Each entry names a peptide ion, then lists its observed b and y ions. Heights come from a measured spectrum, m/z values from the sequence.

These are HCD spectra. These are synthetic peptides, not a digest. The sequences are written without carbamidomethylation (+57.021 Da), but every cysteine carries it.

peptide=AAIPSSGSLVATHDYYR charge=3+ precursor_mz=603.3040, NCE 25
143.081 33 b2
175.119 6 y1
256.166 83 b3
338.182 4 y2
353.218 3 b4
377.169 7 y5²⁺
427.693 4 y6²⁺
440.250 1 b5
463.212 5 y7²⁺
501.246 17 y3
512.746 7 y8²⁺
527.282 1 b6
569.288 4 y9²⁺
612.804 5 y10²⁺
616.273 14 y4
641.315 22 y11²⁺
684.831 74 y12²⁺
728.347 103 y13²⁺
753.331 18 y5
776.873 1000 y14²⁺
833.415 24 y15²⁺
854.379 22 y6
868.934 2 y16²⁺
925.416 42 y7
1024.485 20 y8
1137.569 7 y9
1224.601 3 y10
1281.622 3 y11
1368.654 3 y12
1455.686 2 y13

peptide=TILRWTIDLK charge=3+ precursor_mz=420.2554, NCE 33
147.113 697 y1
215.139 142 b2
260.197 1000 y2
335.705 11 b5²⁺
375.224 98 y3
466.272 24 y7²⁺
484.324 36 b4
488.308 39 y4
522.814 500 y8²⁺
579.356 124 y9²⁺
589.356 30 y5
670.404 93 b5
771.451 26 b6
775.435 37 y6
999.562 20 b8

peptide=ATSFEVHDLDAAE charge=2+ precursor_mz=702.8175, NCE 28
148.060 1000 y1
173.092 286 b2
219.098 815 y2
260.124 19 b3
290.135 69 y3
405.162 26 y4
407.193 14 b4
444.198 4 b8²⁺
499.725 17 y9²⁺
500.740 7 b9²⁺
536.235 36 b5
558.254 364 b10²⁺
593.772 204 b11²⁺
616.775 6 y11²⁺
629.291 46 b12²⁺
635.304 26 b6
667.299 8 y12²⁺
770.332 82 y7
772.362 54 b7
869.400 66 y8
887.389 92 b8
998.443 92 y9
1000.473 102 b9
1115.500 334 b10
1145.511 68 y10
1186.537 478 b11
1232.543 153 y11
1257.575 256 b12

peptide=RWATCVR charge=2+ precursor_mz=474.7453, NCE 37
175.119 914 y1
274.187 108 y2
343.188 43 b2
414.225 147 b3
434.218 76 y3
515.273 383 b4
535.266 190 y4
606.303 802 y5
675.303 539 b5
774.372 178 b6
792.382 1000 y6

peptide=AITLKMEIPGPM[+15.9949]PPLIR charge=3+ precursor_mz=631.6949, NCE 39
175.119 239 y1
185.128 118 b2
249.674 11 y4²⁺
286.176 143 b3
288.203 24 y2
298.200 91 y5²⁺
371.718 13 y6²⁺
399.260 40 b4
401.287 18 y3
420.244 111 y7²⁺
448.755 22 y8²⁺
497.281 172 y9²⁺
498.340 152 y4
527.355 20 b5
595.393 1000 y5
618.344 18 y11²⁺
658.396 76 b6
742.428 57 y6
787.438 157 b7
839.481 49 y7
896.502 90 y8
900.522 54 b8
993.555 80 y9
1054.597 41 b10

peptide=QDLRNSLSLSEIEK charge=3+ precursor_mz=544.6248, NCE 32
147.113 257 y1
244.093 57 b2
257.143 7 b4²⁺
276.155 267 y2
303.161 13 y5²⁺
314.164 22 b5²⁺
357.680 152 b6²⁺
359.703 30 y6²⁺
389.239 230 y3
403.219 18 y7²⁺
414.222 24 b7²⁺
457.738 20 b8²⁺
513.278 31 b4
514.280 7 b9²⁺
518.282 124 y4
605.314 813 y5
622.318 11 b11²⁺
627.321 31 b5
638.349 39 y11²⁺
694.891 222 y12²⁺
714.353 260 b6
718.398 336 y6
743.381 23 b13²⁺
752.404 162 y13²⁺
805.430 1000 y7
827.437 70 b7
914.469 69 b8
918.514 42 y8
1005.546 9 y9
1243.628 11 b11

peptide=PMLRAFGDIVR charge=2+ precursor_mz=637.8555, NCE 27
175.119 472 y1
229.101 65 b2
274.187 25 y2
342.185 27 b3
387.271 992 y3
444.723 60 b8²⁺
467.267 19 y8²⁺
498.286 109 b4
501.265 84 b9²⁺
523.809 47 y9²⁺
550.800 38 b10²⁺
559.320 43 y5
569.323 27 b5
589.329 17 y10²⁺
706.388 62 y6
716.391 17 b6
773.413 21 b7
777.425 145 y7
888.440 1000 b8
1001.524 142 b9
1100.592 286 b10

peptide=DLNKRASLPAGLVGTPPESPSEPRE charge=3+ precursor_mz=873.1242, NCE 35
148.060 15 y1
229.118 42 b2
343.161 8 b3
357.674 30 y6²⁺
401.214 503 y3
449.759 28 b8²⁺
514.238 187 y9²⁺
530.257 12 y4
533.804 28 b10²⁺
562.315 228 b11²⁺
562.765 1000 y10²⁺
613.288 8 y11²⁺
617.289 18 y5
618.857 183 b12²⁺
627.357 23 b5
668.391 52 b13²⁺
696.902 24 b14²⁺
698.394 16 b6
714.342 184 y6
747.425 18 b15²⁺
785.426 22 b7
801.374 242 y7
898.510 98 b8
930.416 79 y8
952.515 6 b19²⁺
1027.469 302 y9
1066.600 23 b10
1123.622 88 b11
1124.522 512 y10
1225.570 32 y11
1236.706 69 b12
1282.591 150 y12
1335.774 22 b13
1381.659 20 y13
1392.796 20 b14
1493.844 9 b15

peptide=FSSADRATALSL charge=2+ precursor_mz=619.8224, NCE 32
132.102 292 y1
219.134 997 y2
235.108 183 b2
322.140 11 b3
332.218 42 y3
403.255 12 y4
418.698 47 b8²⁺
454.217 58 b9²⁺
510.759 25 b10²⁺
554.275 51 b11²⁺
664.305 60 b6
731.441 46 y7
735.342 48 b7
836.390 173 b8
846.468 90 y8
907.427 920 b9
917.505 120 y9
1004.537 482 y10
1020.511 1000 b10
1091.569 230 y11
1107.543 216 b11